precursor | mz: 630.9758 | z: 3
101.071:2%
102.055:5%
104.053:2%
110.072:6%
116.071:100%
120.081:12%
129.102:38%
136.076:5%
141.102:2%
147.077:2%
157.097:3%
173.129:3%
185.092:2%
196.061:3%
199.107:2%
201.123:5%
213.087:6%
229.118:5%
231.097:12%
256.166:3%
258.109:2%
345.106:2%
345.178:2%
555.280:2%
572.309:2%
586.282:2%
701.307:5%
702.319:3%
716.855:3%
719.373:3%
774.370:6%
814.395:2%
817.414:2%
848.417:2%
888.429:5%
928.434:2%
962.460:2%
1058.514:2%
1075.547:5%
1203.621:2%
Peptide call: KTDLNFENLKGGDDLDP (near certain)
Chemical formula: C81H127N21O31; Intensity explained: 67%; Bond coverage: 10 of 16; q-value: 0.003; Measured neutral mass: 1889.906 Da
Fragment matches:
101.071:2% (n/a)
102.055:5% (Imm-E)
104.053:2% (n/a)
110.072:6% (n/a)
116.071:100% (y1)
120.081:12% (Imm-F)
129.102:38% (n/a)
136.076:5% (n/a)
141.102:2% (n/a)
147.077:2% (n/a)
157.097:3% (n/a)
173.129:3% (n/a)
185.092:2% (n/a)
196.061:3% (n/a)
199.107:2% (n/a)
201.123:5% (int DL-CO)
213.087:6% (y2-H2O)
229.118:5% (int DL)
231.097:12% (y2)
256.166:3% (n/a)
258.109:2% (n/a)
345.106:2% (int GGDD)
345.178:2% (b3)
555.280:2% (b5-NH3)
572.309:2% (b5)
586.282:2% (n/a)
701.307:5% (n/a)
702.319:3% (n/a)
716.855:3% (b13^2)
719.373:3% (b6)
774.370:6% (b14^2)
814.395:2% (n/a)
817.414:2% (n/a)
848.417:2% (b7)
888.429:5% (b16^2)
928.434:2% (n/a)
962.460:2% (b8)
1058.514:2% (b9-NH3)
1075.547:5% (b9)
1203.621:2% (n/a)

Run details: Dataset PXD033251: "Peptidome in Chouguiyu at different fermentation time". The material is from Siniperca chuatsi. The study profiles the peptidome of Chouguiyu, a traditional fermented mandarin fish, after 0, 4 and 8 days of fermentation, with three samples per time point. It aims to identify ACE inhibitory peptides, their precursor proteins, and the microbes whose proteases may form them. Fish homogenised in 0.01 M HCl, ethanol precipitation of protein, desalting, lyophilisation, Oasis HLB and MCX cleanup; Easy-nLC 1200 C18 90 min gradient, Q Exactive HF-X positive mode, m/z 350-1500, data-dependent top-20 MS/MS. Proteolytic digestion was not part of the sample preparation. Fragmentation was done with HCD.